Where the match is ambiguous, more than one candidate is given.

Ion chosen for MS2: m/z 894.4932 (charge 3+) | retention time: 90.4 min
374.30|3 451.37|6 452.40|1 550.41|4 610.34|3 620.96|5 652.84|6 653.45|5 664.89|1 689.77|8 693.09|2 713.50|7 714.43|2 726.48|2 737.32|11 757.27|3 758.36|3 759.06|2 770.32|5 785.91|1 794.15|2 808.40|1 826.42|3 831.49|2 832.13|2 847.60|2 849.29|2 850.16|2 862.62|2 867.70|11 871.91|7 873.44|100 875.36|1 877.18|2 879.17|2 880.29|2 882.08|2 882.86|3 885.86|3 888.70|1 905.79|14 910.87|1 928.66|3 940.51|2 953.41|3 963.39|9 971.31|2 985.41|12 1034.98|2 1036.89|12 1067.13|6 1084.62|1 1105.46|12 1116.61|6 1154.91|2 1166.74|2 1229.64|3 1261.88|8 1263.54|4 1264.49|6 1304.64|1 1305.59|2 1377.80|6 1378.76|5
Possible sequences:
- (ac)-M(ox)LAVHFDK(tmtpro)PGGPENLYVK(tmtpro) 99%
Precursor error: +1.3 ppm
Share of listed intensity explained: 38%
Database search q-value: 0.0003
Protein match: Quinone oxidoreductase PIG3 (TP53I3, Q53FA7)
Organism: Homo sapiens
Observed mass: 2680.458 Da
Order not shown by the fragments: M1-A3, P9-G11, P12-N14
Peak annotations: 374.30 is b3, 451.37 is y1, 452.40 is y1 M+1, 550.41 is y2, 610.34 is b5, 652.84 is b8^2, 689.77 is y10^2, 713.50 is y3, 714.43 is y3 M+1, 737.32 is y14^3, 757.27 is b6, 758.36 is b11^2, 826.42 is y4, 905.79 is y11^2, 928.66 is b14^2, 963.39 is y12^2, 985.41 is b15^2, 1036.89 is y13^2, 1105.46 is y14^2, 1166.74 is y7, 1377.80 is y10, 1378.76 is y10 M+1

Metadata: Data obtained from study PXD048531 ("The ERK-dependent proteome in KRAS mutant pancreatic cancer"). The sample originates from Homo sapiens. Conditions of this sample: material: cultured cells; health: pancreatic ductal adenocarcinoma (KRAS mutant); extract: total peptides (global proteome); multiplexed conditions: SCH772984 1 uM vs vehicle (DMSO), 1 h and 24 h; fraction: 8. Enzyme: trypsin. The peptide ions were fragmented by CID; the mass spectrometer was Orbitrap Fusion Lumos. Low-resolution MS/MS; allow 0.5 m/z on fragment masses.